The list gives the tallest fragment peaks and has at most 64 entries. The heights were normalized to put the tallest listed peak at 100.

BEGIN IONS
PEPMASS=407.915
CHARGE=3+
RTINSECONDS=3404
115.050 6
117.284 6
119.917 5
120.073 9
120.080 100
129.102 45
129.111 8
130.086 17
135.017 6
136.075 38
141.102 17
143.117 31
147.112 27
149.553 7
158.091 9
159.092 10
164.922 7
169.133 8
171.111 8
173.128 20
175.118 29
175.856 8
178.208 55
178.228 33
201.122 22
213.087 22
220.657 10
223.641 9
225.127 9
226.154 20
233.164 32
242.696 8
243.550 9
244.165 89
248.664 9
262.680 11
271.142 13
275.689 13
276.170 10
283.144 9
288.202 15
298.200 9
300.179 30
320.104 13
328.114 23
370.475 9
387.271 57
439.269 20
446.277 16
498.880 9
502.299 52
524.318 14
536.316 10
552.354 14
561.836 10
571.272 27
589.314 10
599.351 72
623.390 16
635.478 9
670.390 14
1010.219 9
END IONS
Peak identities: y1-NH3 (158.091); a2 (169.133); y1 (175.118); y2 (288.202); y5++ (300.179); y3 (387.271); b3 (439.269); y4 (502.299); b9++ (524.318); b4 (552.354); y9++ (561.836); y5 (599.351); b5 (623.390); y6 (670.390)
Proposed peptide: VPK(gg)IAPDVLR (very strong, 99%)
Formula: C55H96N16O15
Calculated monoisotopic mass: 1220.7241 Da
Cleavages seen: 8 of 9
Source protein: AP-3 complex subunit beta-1 (AP3B1, O00203)
Protein positions: 510-519
Organism: Homo sapiens
Neutral mass: 1220.723 Da

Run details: Organism of origin: Homo sapiens. Recorded for this sample: strain: HEK293T; material: cells; genotype: mysterin wild type overexpression; extract: K-ε-GG ubiquitin remnant peptide enrichment. Cleavage enzyme: trypsin. Acquired on Orbitrap Fusion Lumos with HCD.